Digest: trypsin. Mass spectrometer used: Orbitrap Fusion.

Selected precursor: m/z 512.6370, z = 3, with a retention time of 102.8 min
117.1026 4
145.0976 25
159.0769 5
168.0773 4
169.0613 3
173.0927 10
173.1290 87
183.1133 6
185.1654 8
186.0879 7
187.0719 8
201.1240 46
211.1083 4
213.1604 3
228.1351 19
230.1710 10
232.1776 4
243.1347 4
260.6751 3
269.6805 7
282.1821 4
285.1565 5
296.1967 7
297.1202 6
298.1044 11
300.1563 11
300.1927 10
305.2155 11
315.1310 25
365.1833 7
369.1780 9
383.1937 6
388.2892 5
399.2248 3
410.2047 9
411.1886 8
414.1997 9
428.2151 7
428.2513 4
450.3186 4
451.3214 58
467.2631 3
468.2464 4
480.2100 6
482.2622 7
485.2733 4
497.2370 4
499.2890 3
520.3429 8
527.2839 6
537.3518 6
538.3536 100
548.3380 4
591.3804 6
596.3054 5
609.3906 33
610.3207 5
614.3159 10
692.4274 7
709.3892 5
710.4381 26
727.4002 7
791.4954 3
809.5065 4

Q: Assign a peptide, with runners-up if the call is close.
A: SLVQGELVTASK[TMTpro]
Posterior probability: 99%

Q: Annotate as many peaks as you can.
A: y2 538.3536 | a2 173.1290 | y1 451.3214 | b2 201.1240 | y3 609.3906 | y4 710.4381 | QGE internal 315.1310 | TA-CO internal 145.0976 | VQ internal 228.1351 | GEL internal 300.1563 | whole tag 305.2155 | b3 300.1927 | b6 614.3159 | TA internal 173.0927 | VQGE internal 414.1997 | y2-H2O 520.3429 | LV-CO internal 185.1654 | GE internal 187.0719 | y4-H2O 692.4274 | QG internal 186.0879 | y3-H2O^2 296.1967 | QGEL internal 428.2151 | y2^2 269.6805 | b7 727.4002 | y3-H2O 591.3804 | QGE-H2O internal 297.1202 | b2-H2O 183.1133 | b6-H2O 596.3054 | b7-H2O 709.3892 | VQG internal 285.1565 | AS internal 159.0769 | b3-H2O 282.1821 | y5 809.5065 | b4 428.2513 | b5-NH3 468.2464 | EL internal 243.1347 | b5 485.2733 | LV internal 213.1604 | GELV internal 399.2248 | y5-H2O 791.4954 | GE-H2O internal 169.0613 | y2-H2O^2 260.6751 | b5-H2O 467.2631

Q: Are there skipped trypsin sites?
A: Zero missed sites.